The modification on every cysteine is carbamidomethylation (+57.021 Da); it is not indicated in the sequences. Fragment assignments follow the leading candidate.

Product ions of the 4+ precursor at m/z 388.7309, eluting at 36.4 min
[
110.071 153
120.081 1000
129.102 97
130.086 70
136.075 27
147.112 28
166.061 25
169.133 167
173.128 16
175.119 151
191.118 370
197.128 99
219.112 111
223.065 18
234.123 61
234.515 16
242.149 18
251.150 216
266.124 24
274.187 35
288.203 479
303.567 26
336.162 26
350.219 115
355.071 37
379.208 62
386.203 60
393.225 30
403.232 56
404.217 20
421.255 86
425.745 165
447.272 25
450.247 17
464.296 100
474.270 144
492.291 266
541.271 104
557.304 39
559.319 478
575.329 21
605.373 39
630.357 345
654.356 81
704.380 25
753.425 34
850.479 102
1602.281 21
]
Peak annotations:
* 147.112 = y_1
* 404.217 = y_3
* 541.271 = y_4
* 654.356 = y_5
* 753.425 = y_6
* 850.479 = y_7
* 425.745 = y_7^2
* 474.270 = y_8^2
* 251.150 = b_2
* 350.219 = b_3
* 421.255 = b_4
* 492.291 = b_5
* 605.373 = b_6
* 129.102 = y_1-H2O
* 130.086 = y_1-NH3
* 386.203 = y_3-H2O
* 630.357 = b_12-NH3^2
* 464.296 = a_5
* 242.149 = internal-VAA
* 379.208 = internal-IHQ
* 447.272 = internal-PVIH
* 575.329 = internal-PVIHQ
* 110.071 = immonium H
Possible identities:
1. LHVAALPPVIHQEK | 99%
Formula: C72H118N20O18
Share of listed intensity explained: 41%
Bond coverage: 11 of 13
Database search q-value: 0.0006
From protein: Matrix-remodeling-associated protein 5 (MXRA5, Q9NR99)
Location: 2040-2053
Neutral mass: 1550.894 Da

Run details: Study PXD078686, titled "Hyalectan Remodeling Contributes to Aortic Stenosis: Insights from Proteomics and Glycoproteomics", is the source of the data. The sample was sourced from Homo sapiens. Conditions of this sample: material: aortic valve leaflet; extract: 4 M guanidine hydrochloride extract (core matrisome), deglycosylated. Protease for the digest: trypsin. Recorded with HCD fragmentation (instrument: Q Exactive HF).